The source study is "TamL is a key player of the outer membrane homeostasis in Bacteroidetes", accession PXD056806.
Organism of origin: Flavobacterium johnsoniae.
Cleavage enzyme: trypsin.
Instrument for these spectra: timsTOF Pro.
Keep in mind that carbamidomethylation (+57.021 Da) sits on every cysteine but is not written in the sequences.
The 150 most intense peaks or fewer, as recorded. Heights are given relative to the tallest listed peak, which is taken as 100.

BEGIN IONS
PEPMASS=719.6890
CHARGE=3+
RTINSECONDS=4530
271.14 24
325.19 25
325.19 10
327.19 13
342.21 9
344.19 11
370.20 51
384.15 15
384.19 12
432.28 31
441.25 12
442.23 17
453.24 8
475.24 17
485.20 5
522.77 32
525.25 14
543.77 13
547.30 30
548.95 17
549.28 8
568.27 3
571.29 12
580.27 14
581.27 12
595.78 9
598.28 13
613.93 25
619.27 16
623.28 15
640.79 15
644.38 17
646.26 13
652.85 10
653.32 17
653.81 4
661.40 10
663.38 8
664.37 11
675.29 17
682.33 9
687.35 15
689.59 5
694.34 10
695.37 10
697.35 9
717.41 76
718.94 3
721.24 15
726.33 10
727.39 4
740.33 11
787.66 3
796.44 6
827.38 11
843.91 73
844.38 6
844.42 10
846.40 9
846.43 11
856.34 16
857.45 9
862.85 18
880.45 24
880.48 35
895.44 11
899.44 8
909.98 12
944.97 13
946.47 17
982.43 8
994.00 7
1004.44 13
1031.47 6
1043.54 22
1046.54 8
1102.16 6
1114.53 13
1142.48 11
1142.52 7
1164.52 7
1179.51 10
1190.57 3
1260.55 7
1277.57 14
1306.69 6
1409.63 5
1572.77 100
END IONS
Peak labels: 432.28 (y4); 547.30 (y5); 717.41 (y7); 880.48 (y8); 1043.54 (y9); 1190.57 (y10); 595.78 (y10++); 1572.77 (y14); 843.91 (y15++); 271.14 (b3); 370.20 (b4); 682.33 (b7); 1114.53 (b11); 1277.57 (b12); 453.24 (b5-H2O); 568.27 (b6-NH3); 1260.55 (b12-NH3); 844.42 (y15++ M+1)
Peptide matches: {"GNVVTNPGDLM(ox)YYGIDATIK": 0.99}
Mods: oxidation on M11 | Chemical formula: C95H149N23O32S | Monoisotopic mass: 2156.0460 Da | Explained intensity: 39% | Bond coverage: 11 of 19 | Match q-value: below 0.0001 | Protein's organism: Flavobacterium johnsoniae | Measured neutral mass: 2156.045 Da